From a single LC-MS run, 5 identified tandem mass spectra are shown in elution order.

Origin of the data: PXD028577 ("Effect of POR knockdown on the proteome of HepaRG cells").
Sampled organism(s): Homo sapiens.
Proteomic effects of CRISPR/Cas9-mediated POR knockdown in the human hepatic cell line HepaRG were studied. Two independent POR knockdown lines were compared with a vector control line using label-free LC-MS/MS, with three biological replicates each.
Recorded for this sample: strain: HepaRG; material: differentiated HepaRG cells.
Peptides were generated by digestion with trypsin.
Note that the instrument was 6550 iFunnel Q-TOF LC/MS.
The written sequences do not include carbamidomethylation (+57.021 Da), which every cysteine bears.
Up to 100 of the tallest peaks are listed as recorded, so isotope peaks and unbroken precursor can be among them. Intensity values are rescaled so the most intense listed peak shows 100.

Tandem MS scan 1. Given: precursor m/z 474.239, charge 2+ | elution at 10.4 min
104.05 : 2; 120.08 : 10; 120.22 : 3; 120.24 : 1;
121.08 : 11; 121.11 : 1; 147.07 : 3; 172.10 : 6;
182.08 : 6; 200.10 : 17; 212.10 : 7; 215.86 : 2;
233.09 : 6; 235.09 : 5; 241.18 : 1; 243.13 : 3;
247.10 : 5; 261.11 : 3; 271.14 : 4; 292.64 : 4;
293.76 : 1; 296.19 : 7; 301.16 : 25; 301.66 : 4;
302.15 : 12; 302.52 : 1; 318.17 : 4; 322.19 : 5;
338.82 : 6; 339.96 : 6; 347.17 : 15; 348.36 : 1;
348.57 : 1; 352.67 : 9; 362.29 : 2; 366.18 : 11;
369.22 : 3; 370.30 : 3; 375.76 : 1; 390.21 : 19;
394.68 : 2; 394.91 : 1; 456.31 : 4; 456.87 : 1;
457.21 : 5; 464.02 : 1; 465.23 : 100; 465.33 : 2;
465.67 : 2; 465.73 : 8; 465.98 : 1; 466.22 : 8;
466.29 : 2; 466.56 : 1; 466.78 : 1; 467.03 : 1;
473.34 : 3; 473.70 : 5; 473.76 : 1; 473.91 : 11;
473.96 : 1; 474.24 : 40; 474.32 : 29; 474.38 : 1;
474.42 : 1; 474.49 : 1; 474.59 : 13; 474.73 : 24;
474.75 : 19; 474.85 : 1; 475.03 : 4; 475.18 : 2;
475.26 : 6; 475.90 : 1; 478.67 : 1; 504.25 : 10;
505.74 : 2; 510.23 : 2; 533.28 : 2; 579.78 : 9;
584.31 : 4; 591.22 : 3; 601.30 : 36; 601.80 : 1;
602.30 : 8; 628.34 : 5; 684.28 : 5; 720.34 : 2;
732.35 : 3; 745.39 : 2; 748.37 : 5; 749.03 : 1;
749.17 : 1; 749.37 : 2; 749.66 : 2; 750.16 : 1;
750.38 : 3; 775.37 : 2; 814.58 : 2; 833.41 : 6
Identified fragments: [(390.21, "y3"), (504.25, "y4"), (601.30, "y5"), (301.16, "y5++"), (748.37, "y6"), (200.10, "b2"), (347.17, "b3"), (366.18, "y6-NH3++"), (172.10, "a2"), (465.23, "parent-H2O++"), (474.24, "parent++"), (212.10, "int PN"), (120.08, "imm. F"), (602.30, "y5 M+1"), (749.37, "y6 M+1")]
Suggested sequence: QAFPNTNR
Estimated confidence: 95%
Other candidates: none found

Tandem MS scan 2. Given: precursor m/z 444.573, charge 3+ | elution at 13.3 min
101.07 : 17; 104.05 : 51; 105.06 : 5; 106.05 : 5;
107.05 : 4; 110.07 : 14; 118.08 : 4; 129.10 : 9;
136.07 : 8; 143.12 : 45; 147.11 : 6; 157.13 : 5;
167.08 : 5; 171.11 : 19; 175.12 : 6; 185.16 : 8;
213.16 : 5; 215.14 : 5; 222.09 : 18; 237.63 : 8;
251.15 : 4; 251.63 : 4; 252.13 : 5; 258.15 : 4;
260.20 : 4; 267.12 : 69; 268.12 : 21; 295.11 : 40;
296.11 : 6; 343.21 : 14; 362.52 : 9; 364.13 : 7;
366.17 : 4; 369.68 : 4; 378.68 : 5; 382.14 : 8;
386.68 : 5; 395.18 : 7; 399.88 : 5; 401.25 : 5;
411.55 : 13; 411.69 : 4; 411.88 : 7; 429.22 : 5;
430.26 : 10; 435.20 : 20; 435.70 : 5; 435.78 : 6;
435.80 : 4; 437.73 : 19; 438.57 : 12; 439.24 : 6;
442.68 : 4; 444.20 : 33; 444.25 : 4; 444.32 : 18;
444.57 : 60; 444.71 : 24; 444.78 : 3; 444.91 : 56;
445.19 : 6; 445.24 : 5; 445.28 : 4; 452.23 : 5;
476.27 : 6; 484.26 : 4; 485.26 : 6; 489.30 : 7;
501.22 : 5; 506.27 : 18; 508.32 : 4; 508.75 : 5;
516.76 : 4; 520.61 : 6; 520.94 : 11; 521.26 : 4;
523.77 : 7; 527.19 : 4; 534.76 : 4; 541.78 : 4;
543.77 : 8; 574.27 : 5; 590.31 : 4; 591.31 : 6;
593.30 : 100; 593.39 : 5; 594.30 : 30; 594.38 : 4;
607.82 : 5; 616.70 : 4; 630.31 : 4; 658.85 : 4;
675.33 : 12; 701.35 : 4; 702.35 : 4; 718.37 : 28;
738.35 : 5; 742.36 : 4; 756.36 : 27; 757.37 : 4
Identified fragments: [(118.08, "y1"), (430.26, "y4"), (484.26, "y9++"), (251.15, "b2"), (251.63, "b5++"), (395.18, "b8++"), (543.77, "b11++"), (607.82, "b12++"), (534.76, "b11-H2O++"), (438.57, "parent-H2O+++"), (444.57, "parent+++"), (110.07, "imm. H"), (444.91, "parent+++ M+1"), (445.24, "parent+++ M+2")]
Suggested sequence: HLGGHEGTIPSKV
Estimated confidence: 90%
Other candidates: none found
Probable second peptide in the scan: MYSYPAR, charge 2, m/z 444.21; its peaks: y1 175.12, b2 295.11, y3 343.21, b3 382.14, y4 506.27, y5 593.30, y6 756.36

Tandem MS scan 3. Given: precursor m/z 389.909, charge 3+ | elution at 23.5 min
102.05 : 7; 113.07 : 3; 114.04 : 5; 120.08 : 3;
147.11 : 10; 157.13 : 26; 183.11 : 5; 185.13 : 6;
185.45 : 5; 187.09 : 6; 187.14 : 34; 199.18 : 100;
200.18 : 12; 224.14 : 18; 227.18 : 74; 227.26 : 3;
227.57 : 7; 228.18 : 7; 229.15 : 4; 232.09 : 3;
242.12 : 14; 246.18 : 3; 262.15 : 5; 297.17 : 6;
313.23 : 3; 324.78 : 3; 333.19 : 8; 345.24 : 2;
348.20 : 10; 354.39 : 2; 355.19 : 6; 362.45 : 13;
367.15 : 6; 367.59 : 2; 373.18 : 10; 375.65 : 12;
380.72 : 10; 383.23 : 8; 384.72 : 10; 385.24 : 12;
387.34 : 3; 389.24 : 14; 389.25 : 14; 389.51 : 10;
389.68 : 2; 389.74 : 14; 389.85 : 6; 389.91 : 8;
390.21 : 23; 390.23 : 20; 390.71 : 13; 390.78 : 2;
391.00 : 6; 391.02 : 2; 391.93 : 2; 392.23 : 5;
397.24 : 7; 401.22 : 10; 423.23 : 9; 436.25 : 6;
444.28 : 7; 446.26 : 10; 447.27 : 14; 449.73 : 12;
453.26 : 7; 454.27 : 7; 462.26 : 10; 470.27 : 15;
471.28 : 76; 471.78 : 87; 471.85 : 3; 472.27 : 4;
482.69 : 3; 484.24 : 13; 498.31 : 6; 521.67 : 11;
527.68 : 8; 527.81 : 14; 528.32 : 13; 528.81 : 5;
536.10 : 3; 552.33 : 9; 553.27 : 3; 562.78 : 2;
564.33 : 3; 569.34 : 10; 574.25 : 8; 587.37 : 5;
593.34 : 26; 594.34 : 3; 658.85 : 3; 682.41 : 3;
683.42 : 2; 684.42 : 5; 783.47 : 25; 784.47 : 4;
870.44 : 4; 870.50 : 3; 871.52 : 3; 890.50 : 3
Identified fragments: [(147.11, "y1"), (246.18, "y2"), (470.27, "y4"), (569.34, "y5"), (682.41, "y6"), (783.47, "y7"), (392.23, "y7++"), (870.50, "y8"), (471.28, "y9++"), (527.81, "y10++"), (227.18, "b2"), (385.24, "b4"), (229.15, "y2-NH3"), (383.23, "y7-H2O++"), (462.26, "y9-H2O++"), (199.18, "a2"), (423.23, "int VHSV"), (200.18, "a2 M+1"), (228.18, "b2 M+1"), (471.78, "y9++ M+1"), (528.32, "y10++ M+1"), (683.42, "y6 M+1"), (784.47, "y7 M+1")]
Suggested sequence: LLASTLVHSVK
Estimated confidence: 99%
Other candidates: none found

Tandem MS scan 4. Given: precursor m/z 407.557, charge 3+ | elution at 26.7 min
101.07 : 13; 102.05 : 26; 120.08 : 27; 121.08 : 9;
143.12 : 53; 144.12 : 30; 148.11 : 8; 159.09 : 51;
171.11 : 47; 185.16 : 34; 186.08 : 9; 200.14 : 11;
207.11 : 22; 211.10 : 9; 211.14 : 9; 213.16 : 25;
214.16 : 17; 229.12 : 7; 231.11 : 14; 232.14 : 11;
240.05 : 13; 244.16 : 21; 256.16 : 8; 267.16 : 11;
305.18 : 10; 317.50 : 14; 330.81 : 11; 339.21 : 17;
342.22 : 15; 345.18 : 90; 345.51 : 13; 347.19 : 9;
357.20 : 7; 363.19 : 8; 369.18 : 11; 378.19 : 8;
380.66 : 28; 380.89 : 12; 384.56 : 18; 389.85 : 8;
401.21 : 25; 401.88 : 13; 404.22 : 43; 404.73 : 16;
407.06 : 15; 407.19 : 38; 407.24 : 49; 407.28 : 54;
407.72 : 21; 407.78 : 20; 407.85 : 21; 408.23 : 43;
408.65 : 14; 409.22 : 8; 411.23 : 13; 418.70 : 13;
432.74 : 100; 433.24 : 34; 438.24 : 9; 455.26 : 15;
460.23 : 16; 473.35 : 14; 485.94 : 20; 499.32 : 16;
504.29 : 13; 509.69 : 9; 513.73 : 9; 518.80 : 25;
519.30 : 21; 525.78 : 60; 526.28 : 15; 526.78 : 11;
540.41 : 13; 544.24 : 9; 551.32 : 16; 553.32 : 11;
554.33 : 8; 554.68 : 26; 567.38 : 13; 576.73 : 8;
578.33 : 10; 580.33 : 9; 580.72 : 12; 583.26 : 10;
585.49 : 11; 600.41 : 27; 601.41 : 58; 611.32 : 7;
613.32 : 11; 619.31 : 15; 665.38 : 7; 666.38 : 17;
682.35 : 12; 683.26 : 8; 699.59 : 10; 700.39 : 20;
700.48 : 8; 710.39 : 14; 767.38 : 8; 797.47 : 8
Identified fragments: [(232.14, "y2"), (611.32, "y5"), (710.39, "y6"), (404.22, "y7++"), (432.74, "y8++"), (525.78, "y9++"), (171.11, "b2"), (347.19, "y6-NH3++"), (143.12, "a2"), (401.88, "parent-NH3+++"), (159.09, "imm. W"), (404.73, "y7++ M+1"), (433.24, "y8++ M+1")]
Suggested sequence: GLWGPVHELGR
Estimated confidence: 99%
Other candidates: none found

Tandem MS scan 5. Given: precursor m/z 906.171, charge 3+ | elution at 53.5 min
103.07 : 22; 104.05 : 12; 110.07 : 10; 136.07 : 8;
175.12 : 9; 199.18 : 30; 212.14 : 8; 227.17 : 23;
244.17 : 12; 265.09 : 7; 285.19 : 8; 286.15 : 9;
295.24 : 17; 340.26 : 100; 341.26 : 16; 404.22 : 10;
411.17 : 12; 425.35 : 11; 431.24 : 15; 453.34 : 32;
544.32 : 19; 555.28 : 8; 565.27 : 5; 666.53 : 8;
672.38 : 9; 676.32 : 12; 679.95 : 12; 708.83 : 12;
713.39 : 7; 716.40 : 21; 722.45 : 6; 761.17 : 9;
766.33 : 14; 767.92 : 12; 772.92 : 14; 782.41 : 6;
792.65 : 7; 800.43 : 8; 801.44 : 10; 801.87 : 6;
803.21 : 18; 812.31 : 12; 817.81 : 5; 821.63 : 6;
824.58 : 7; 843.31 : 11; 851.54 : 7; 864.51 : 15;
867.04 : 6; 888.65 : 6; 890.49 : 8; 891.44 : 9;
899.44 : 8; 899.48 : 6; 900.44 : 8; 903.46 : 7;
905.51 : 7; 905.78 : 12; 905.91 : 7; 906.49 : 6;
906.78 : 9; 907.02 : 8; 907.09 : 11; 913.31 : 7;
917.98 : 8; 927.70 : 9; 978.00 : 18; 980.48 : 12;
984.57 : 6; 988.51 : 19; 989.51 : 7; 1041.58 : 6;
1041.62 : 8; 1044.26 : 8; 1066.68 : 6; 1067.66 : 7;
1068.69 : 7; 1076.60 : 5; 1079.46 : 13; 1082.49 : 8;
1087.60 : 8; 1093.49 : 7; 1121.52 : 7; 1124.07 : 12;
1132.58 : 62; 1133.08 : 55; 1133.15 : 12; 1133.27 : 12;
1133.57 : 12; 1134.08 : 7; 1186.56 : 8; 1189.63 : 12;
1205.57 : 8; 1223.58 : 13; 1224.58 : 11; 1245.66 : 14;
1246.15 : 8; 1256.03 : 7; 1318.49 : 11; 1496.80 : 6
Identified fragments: [(175.12, "y1"), (431.24, "y3"), (544.32, "y4"), (672.38, "y5"), (800.43, "y6"), (984.57, "y8"), (1041.58, "y9"), (1132.58, "y20++"), (1245.66, "y22++"), (227.17, "b2"), (340.26, "b3"), (453.34, "b4"), (716.40, "b13++"), (286.15, "y2-NH3"), (1124.07, "y20-NH3++"), (772.92, "b14-H2O++"), (199.18, "a2"), (425.35, "a4"), (104.05, "imm. M"), (110.07, "imm. H"), (341.26, "b3 M+1"), (1133.08, "y20++ M+1"), (1133.57, "y20++ M+2")]
Suggested sequence: ILLIPVDGSHWLSMLGAIQQLQQR
Estimated confidence: 99%
Other candidates: none found